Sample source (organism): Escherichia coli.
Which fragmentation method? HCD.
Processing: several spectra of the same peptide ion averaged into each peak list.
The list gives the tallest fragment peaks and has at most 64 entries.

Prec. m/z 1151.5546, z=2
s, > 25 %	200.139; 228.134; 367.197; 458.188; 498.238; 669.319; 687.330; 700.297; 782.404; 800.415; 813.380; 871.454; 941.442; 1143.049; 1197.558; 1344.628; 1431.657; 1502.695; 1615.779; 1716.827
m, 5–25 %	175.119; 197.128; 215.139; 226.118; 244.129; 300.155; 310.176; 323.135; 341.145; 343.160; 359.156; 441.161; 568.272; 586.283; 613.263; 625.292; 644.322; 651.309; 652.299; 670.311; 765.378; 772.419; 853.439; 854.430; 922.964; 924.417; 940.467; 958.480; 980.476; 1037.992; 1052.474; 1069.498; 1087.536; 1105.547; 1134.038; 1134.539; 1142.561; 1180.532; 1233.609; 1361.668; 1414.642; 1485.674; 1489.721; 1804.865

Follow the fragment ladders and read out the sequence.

Precursor (2+) at m/z 1151.5546: neutral mass 2301.095 Da.

y ions in order from the C-terminus, measured from water plus a proton (19.018):
y2 310.176: +291.158 = maybe K + Y; order not shown
y3 367.197: +57.021 = G
y4 498.238: +131.041 = M
y5 613.263: +115.025 = D
y6 700.297: +87.034 = S
y7 813.380: +113.083 = L/I
y8 941.442: +128.062 = Q
y9 1069.498: +128.056 = Q
y10 1197.558: +128.060 = Q
y11 1344.628: +147.070 = F
y12 1431.657: +87.029 = S
y13 1502.695: +71.038 = A
y14 1615.779: +113.084 = L/I
y15 1716.827: +101.048 = T
Going from the last y ion to the whole peptide (MH+): 585.27 = a gap (residues unknown)

b series from the N-terminal end, starting value H+ (1.007):
b2 228.134: +227.127 = maybe A + R, or L/I + N, or Q + V; order not shown
b3 343.160: +115.026 = D
b4 458.188: +115.028 = D
b5 586.283: +128.095 = K
b6 687.330: +101.047 = T
b7 800.415: +113.085 = L/I
b8 871.454: +71.039 = A
b9 958.480: +87.026 = S
b10 1105.547: +147.067 = F
b11 1233.609: +128.062 = Q
b12 1361.668: +128.059 = Q
b13 1489.721: +128.053 = Q
b? 1804.865: +315.144 = a gap (residues unknown)

These singly charged ions give only part of the sequence: <gap 227.127>DDKTLASFQQQLSDMG<gap 291.158>. L = Leu or Ile.

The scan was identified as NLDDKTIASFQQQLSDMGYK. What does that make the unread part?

The gap of 227.127 is NL, calculated 227.127.
The gap of 291.158 is YK, calculated 291.158.
Total: 2301.095 Da calculated, 2301.095 Da from the precursor.

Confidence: 99%
Interpreted peaks:
310.18: y(2)
367.20: y(3)
498.24: y(4)
613.26: y(5)
700.30: y(6)
813.38: y(7)
941.44: y(8)
1069.50: y(9)
1197.56: y(10)
1344.63: y(11)
1431.66: y(12)
1502.70: y(13)
1615.78: y(14)
1716.83: y(15)
922.96: y(16)^2
980.48: y(17)^2
1037.99: y(18)^2
228.13: b(2)
343.16: b(3)
458.19: b(4)
586.28: b(5)
687.33: b(6)
800.42: b(7)
871.45: b(8)
958.48: b(9)
1105.55: b(10)
1233.61: b(11)
1361.67: b(12)
1489.72: b(13)
1804.87: b(16)
924.42: y(8)-NH3
1052.47: y(9)-NH3
1180.53: y(10)-NH3
1414.64: y(12)-NH3
1485.67: y(13)-NH3
441.16: b(4)-NH3
568.27: b(5)-H2O
669.32: b(6)-H2O
782.40: b(7)-H2O
853.44: b(8)-H2O
854.43: b(8)-NH3
940.47: b(9)-H2O
1087.54: b(10)-H2O
200.14: a(2)
772.42: a(7)
1143.05: prec-NH3^2
197.13: internal TI-H2O
215.14: internal TI
244.13: internal DK
359.16: internal DDK